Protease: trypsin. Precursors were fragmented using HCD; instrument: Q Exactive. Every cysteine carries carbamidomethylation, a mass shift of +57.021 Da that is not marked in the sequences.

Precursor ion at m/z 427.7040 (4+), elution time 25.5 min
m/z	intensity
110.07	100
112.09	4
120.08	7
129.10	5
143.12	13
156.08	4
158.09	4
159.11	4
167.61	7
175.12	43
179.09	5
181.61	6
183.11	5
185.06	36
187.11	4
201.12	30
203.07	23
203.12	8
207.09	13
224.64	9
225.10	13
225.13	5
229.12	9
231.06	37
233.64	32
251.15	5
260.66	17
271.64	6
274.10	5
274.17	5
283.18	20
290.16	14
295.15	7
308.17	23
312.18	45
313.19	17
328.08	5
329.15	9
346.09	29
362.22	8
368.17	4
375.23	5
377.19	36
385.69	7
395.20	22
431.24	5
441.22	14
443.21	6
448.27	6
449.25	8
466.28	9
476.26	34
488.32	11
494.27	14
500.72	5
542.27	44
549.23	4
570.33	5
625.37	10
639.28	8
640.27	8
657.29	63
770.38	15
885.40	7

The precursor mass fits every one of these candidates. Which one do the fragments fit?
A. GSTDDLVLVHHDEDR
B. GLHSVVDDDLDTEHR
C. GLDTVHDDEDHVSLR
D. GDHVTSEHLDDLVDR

(B)
Matched b and y ions stand at 1 for A, 15 for B, 3 for C and 1 for D.

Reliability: confident, 99%
Assignments: imm H 110.07; imm R-NH3 112.09; a2 143.12; y1-NH3 158.09; int SV-CO 159.11; y1 175.12; int SV 187.11; int DL-CO 201.12; int DD-CO 203.07; int HS-H2O 207.09; int HS 225.10; int DL 229.12; int DD 231.06; int LH 251.15; y4²⁺ 271.64; b3-H2O 290.16; y2-NH3 295.15; b3 308.17; y2 312.18; y5²⁺ 329.15; int DDD 346.09; b4-H2O 377.19; y6²⁺ 385.69; b4 395.20; y3 441.22; y7²⁺ 443.21; a5 466.28; b5-H2O 476.26; b5 494.27; y8²⁺ 500.72; y4 542.27; y9-H2O²⁺ 549.23; y5-H2O 639.28; y5-NH3 640.27; y5 657.29; y6 770.38; y7 885.40